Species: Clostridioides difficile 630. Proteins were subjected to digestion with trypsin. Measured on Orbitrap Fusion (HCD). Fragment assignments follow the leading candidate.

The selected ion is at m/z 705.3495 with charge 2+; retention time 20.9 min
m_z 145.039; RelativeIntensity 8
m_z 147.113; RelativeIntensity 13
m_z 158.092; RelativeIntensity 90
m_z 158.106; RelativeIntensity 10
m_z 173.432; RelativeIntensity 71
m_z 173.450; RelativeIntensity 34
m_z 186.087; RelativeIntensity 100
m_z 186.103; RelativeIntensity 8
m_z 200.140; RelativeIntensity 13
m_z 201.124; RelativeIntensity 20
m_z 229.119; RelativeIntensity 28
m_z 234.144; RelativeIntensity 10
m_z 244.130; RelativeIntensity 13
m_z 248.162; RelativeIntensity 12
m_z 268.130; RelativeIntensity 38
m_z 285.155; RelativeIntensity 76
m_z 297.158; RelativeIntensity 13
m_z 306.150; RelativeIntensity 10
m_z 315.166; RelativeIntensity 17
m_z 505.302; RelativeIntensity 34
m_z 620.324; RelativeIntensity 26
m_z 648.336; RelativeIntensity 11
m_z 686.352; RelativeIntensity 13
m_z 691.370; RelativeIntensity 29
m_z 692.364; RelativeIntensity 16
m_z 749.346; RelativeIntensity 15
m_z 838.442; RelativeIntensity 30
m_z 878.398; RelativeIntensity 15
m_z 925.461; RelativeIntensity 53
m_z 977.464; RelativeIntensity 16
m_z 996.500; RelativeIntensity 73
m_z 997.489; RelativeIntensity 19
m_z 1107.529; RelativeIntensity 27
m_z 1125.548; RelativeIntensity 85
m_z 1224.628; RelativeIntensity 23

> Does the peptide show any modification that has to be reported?
None.

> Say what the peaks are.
{"y1": 147.113, "y2": 248.162, "y4": 505.302, "y5": 620.324, "y6": 691.370, "y7": 838.442, "y8": 925.461, "y9": 996.500, "y10": 1125.548, "y11": 1224.628, "y12^2": 648.336, "b2": 186.087, "b3": 285.155, "y10-H2O": 1107.529, "b3-NH3": 268.130, "a2": 158.092, "int. VE-CO": 201.124, "int. VE": 229.119, "int. DK": 244.130, "int. ADK": 315.166}

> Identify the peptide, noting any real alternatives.
* NAVEASFADKETK | confident

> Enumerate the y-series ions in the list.
y1, y2, y4, y5, y6, y7, y8, y9, y10, y11 and y12.

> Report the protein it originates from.
Adenosine deaminase (add, Q186V5), residues 310 to 322.

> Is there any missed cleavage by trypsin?
Number missed: 1, directly after K10.